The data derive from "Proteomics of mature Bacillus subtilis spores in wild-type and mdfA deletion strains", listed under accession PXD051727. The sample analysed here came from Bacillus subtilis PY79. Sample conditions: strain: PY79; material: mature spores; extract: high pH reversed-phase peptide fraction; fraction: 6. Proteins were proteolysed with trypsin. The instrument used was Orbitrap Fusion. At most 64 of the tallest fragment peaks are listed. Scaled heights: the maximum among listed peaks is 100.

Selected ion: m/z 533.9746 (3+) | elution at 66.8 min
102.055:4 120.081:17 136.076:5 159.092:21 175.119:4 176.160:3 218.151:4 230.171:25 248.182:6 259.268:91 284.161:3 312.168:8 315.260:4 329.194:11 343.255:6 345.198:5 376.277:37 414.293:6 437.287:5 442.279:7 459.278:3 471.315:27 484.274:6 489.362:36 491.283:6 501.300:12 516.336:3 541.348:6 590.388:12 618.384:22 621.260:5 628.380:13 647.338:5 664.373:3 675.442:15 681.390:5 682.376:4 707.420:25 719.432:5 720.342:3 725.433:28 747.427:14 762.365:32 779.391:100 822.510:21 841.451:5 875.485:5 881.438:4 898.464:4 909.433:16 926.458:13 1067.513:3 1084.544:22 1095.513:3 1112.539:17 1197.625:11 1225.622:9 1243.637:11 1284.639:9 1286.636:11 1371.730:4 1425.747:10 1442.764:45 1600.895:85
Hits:
* (+229.16)-LAGFEQPSVLPGR (confident, 99%)
PTMs: a TMT 6/10/11-plex tag on the N-terminus
Molecular formula: C70[13C]4H119N18[15N]O20
Calculated mass: 1598.8983 Da
Precursor mass error: +2.3 ppm
Matched intensity: 26%
Bonds covered: 11 of 12
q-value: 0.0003
Source protein: Surfactin synthase subunit 2 (srfAB, Q04747)
Location: 203-215
Organism: Bacillus subtilis
Stretches of unproven order: P11-G12
Fragment ions: 725.43: y7; 471.32: b3; 230.17: cleaved tag; 707.42: y7-18; 618.38: b4; 120.08: imm(F); 747.43: b5; 628.38: y6; 590.39: a4; 329.19: y3; 312.17: y3-17; 442.28: y4; 414.29: b2; 541.35: y5; 343.26: b1; 719.43: a5; 875.49: b6; 315.26: a1; 175.12: y1; 102.06: imm(E); 284.16: internal PSV
Probable second peptide in the scan: (+229.16)-DRYDFWLK(+229.16) [z=3] - 376.28: y1; 489.36: y2; 501.30: b2; 675.44: y3; 779.39: b4; 822.51: y4; 926.46: b5; 1112.54: b6; 1225.62: b7